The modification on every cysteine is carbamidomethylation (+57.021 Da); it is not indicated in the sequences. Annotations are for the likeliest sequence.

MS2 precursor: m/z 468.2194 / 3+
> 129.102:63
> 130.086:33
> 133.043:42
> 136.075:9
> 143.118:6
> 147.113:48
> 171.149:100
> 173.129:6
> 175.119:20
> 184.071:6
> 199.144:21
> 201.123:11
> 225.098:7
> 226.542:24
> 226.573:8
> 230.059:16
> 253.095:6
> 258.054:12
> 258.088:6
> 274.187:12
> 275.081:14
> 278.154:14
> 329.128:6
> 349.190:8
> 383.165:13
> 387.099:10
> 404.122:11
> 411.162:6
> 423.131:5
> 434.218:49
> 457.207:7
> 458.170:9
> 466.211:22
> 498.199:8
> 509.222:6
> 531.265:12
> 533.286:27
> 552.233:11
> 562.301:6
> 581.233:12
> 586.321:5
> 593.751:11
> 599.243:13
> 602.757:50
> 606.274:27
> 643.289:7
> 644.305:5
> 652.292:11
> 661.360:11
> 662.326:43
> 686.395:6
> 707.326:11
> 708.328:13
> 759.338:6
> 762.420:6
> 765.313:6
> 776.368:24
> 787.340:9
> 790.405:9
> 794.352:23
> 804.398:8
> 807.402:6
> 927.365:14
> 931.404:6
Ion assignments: y1-H2O at 129.102, y1-NH3 at 130.086, immonium C(cam) at 133.043, y1 at 147.113, a2 at 171.149, b2 at 199.144, y2 at 278.154, internal PCA at 329.128, y3 at 349.190, internal TGDH at 411.162, y8-H2O(2+) at 457.207, y8(2+) at 466.211, y4 at 509.222, y10(2+) at 552.233, y11-H2O(2+) at 593.751, y11(2+) at 602.757, y5 at 606.274, y12-H2O(2+) at 643.289, y12(2+) at 652.292, y6 at 707.326, y7 at 794.352, y8 at 931.404
ID: VVTGDHSTPCAMK
Chance of being right: 0.99
Modified residues: only the fixed ones
Intensity explained: 51%
Protein match: Probable 2,3-bisphosphoglycerate-independent phosphoglycerate mutase (apgM, H9UC07)
Organism: Fervidobacterium pennivorans
Order not shown by the fragments: G4-D5

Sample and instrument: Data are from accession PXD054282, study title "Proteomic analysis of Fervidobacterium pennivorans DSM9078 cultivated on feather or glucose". The sample material stems from Fervidobacterium pennivorans DSM 9078. Enzyme: trypsin. The spectra were recorded on Orbitrap Exploris 480.